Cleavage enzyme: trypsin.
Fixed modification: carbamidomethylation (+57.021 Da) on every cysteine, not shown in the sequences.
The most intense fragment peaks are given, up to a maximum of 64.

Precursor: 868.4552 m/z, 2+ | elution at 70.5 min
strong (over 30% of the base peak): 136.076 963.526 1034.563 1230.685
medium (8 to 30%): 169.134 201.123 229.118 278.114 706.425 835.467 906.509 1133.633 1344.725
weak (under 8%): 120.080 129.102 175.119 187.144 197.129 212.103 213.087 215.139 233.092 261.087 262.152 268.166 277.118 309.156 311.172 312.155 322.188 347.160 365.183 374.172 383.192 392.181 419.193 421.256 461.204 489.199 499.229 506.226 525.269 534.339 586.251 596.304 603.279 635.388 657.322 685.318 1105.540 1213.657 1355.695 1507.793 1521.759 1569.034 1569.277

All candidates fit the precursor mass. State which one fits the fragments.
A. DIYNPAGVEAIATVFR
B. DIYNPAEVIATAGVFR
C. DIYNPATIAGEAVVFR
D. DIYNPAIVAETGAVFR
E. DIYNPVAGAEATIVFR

E, sequence DIYNPVAGAEATIVFR. Count the b and y ions that match: 13 for A, 11 for B, 11 for C, 11 for D and 18 for E.

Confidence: high, 99%
Labelled peaks: 120.08 [immonium F]; 136.08 [immonium Y]; 169.13 [int. PV-CO]; 175.12 [y1]; 187.14 [int. TI-CO]; 197.13 [int. PV]; 201.12 [a2]; 212.10 [int. NP]; 215.14 [int. TI]; 229.12 [b2]; 268.17 [int. PVA]; 278.11 [int. YN]; 311.17 [int. NPV]; 322.19 [y2]; 374.17 [b3-H2O]; 392.18 [b3]; 421.26 [y3]; 489.20 [b4-NH3]; 506.23 [b4]; 525.27 [int. PVAGAE]; 534.34 [y4]; 586.25 [b5-NH3]; 603.28 [b5]; 635.39 [y5]; 685.32 [b6-NH3]; 706.43 [y6]; 835.47 [y7]; 906.51 [y8]; 963.53 [y9]; 1034.56 [y10]; 1133.63 [y11]; 1213.66 [y12-NH3]; 1230.69 [y12]; 1344.73 [y13]; 1507.79 [y14]